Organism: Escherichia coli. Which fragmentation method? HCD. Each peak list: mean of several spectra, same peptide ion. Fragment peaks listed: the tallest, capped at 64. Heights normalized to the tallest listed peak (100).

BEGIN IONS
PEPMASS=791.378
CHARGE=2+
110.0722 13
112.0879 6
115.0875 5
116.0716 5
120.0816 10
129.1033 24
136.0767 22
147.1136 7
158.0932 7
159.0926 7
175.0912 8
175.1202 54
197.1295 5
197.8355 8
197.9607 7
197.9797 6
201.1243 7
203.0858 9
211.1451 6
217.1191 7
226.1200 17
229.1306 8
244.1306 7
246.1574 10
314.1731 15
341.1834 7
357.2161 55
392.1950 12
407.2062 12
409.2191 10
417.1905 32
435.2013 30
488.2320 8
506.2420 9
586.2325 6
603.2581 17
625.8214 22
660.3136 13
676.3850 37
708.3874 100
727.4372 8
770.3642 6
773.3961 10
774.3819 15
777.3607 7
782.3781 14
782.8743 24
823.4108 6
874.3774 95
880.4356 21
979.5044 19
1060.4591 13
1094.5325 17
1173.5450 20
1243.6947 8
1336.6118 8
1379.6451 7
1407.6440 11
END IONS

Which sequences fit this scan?
MAERDVGDWLYAR
Probability: 0.99

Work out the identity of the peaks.
112.0879: imm R-NH3 | 136.0767: imm Y | 158.0932: y1-NH3 | 159.0926: imm W | 175.0912: a2 | 175.1202: y1 | 203.0858: b2 | 229.1306: y2-NH3 | 246.1574: y2 | 392.1950: y3-NH3 | 409.2191: y3 | 488.2320: b4 | 586.2325: b5-NH3 | 603.2581: b5 | 625.8214: y10^2 | 708.3874: y5 | 782.3781: p-H2O^2 | 782.8743: p-NH3^2 | 823.4108: y6 | 874.3774: b8 | 880.4356: y7 | 979.5044: y8 | 1060.4591: b9 | 1094.5325: y9 | 1173.5450: b10 | 1336.6118: b11 | 1379.6451: a12 | 1407.6440: b12

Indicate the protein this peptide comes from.
Exoribonuclease 2 (rnb, P30850), residues 540 to 552.

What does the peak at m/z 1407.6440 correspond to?
m/z 1407.6440 is due to b12, that is, the first 12 residues (MAERDVGDWLYA), charge 1+.

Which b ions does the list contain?
b2, b4, b5, b8, b9, b10, b11 and b12.